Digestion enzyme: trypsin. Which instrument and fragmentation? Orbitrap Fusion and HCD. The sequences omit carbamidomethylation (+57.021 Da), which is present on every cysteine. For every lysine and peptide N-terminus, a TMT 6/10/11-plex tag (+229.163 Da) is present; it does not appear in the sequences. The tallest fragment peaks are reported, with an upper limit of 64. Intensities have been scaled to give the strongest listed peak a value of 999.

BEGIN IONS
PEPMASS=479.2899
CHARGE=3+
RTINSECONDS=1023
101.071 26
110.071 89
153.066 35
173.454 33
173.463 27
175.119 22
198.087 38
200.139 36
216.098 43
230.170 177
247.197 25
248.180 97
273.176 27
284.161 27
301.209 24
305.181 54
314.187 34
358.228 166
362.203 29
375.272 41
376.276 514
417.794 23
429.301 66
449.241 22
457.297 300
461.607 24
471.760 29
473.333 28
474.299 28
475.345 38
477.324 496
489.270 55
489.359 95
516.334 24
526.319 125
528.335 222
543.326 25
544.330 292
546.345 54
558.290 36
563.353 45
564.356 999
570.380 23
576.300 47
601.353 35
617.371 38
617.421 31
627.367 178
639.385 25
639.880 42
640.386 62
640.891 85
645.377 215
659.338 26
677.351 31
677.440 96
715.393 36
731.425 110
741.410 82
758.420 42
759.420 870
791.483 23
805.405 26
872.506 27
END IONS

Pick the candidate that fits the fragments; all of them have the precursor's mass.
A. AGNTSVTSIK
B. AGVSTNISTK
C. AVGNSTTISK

B, AGVSTNISTK. Matched ions (b and y): 6 for A, 12 for B and 5 for C.

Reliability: near certain, 99%
Assignments: 376.276 -> y1 | 477.324 -> y2 | 564.356 -> y3 | 677.440 -> y4 | 791.483 -> y5 | 301.209 -> b1 | 358.228 -> b2 | 457.297 -> b3 | 544.330 -> b4 | 645.377 -> b5 | 759.420 -> b6 | 872.506 -> b7 | 546.345 -> y3-H2O | 526.319 -> b4-H2O | 627.367 -> b5-H2O | 741.410 -> b6-H2O | 429.301 -> a3 | 516.334 -> a4 | 731.425 -> a6 | 198.087 -> int(TN-H2O) | 216.098 -> int(TN) | 230.170 -> tag ion